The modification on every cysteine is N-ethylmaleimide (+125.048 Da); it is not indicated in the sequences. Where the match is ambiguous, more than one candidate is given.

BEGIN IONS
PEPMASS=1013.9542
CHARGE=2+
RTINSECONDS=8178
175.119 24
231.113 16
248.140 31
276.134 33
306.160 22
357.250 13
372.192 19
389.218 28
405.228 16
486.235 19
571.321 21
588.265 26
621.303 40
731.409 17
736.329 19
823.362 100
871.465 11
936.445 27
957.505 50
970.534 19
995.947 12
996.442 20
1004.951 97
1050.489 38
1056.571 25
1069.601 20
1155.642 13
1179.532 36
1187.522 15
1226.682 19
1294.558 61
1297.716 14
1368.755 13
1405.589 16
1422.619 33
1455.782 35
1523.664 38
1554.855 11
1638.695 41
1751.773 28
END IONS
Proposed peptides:
  QFLDTQDENISDSEVMR (confidence 0.99)
Modifications: none; Chemical formula: C83H131N23O34S; Monoisotopic mass: 2025.8949 Da; Intensity explained: 71%; Bond coverage: 14 of 16; Neutral mass: 2025.894 Da
Annotation:
175.119	y1
248.140	a2
276.134	b2
306.160	y2
372.192	b3-17
389.218	b3
405.228	y3
486.235	b4-18
588.265	b5-17
621.303	y5
736.329	y6
823.362	y7
936.445	y8
1004.951	precursor-18^2
1050.489	y9
1179.532	y10
1187.522	b10-17
1294.558	y11
1405.589	y12-17
1422.619	y12
1523.664	y13
1638.695	y14
1751.773	y15
Likely also present: SKANAVSAAAVVPEPYNPLK, 2+, precursor 1013.55. Ions: y3 357.250, b6 571.321, y6 731.409, b10 871.465, y8 957.505, b11 970.534, y9 1056.571, b12 1069.601, y10 1155.642, y11 1226.682, y12 1297.716, y13 1368.755, y14 1455.782, y15 1554.855

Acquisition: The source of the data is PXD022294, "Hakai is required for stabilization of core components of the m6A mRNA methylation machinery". Taxonomy: Drosophila melanogaster. Recorded for this sample: strain: S2R+; material: cells; genotype: control knockdown (lacZ dsRNA). The enzyme used for digestion was trypsin. Mass spectrometer: Q Exactive Plus. Fragmentation method: HCD.